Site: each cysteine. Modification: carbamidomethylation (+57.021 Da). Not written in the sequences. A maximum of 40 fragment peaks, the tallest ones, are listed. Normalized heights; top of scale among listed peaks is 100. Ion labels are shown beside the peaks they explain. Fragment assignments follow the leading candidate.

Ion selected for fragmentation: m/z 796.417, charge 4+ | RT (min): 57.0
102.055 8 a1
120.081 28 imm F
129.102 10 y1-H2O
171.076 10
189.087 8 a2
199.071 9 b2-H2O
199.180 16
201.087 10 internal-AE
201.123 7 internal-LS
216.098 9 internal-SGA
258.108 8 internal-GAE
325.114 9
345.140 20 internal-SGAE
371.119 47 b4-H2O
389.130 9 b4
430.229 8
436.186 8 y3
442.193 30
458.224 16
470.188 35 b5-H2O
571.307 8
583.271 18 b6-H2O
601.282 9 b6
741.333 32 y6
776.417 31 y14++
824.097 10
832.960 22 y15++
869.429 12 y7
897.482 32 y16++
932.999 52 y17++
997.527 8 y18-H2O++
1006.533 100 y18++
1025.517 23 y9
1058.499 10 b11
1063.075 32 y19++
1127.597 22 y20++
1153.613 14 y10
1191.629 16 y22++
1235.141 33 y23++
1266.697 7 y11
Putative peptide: ESGDVLLSGAEIFAELGEVIKGVKPAHCEK
Match confidence: 99%
Competing matches: none
Calculated mass: 3181.6329 Da; Explained intensity: 87%; Bond coverage: 17 of 29; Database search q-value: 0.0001; From protein: Ketimine reductase mu-crystallin (CRYM, Q14894); Species: Homo sapiens; Order taken from the database: E1-D4, V5-L6, G9-A10, G17-V19, G22-V23, P25-H27, C28-K30

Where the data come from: Sample source (organism): Homo sapiens. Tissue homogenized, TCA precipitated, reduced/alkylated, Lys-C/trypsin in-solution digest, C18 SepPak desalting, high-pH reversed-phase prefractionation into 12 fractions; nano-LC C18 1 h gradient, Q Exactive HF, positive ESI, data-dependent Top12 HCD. Recorded for this sample: material: right atrium biopsy; clinical group: mitral valve regurgitation; fraction: 5. Digestion enzyme: trypsin. The technique used to fragment the peptides was HCD.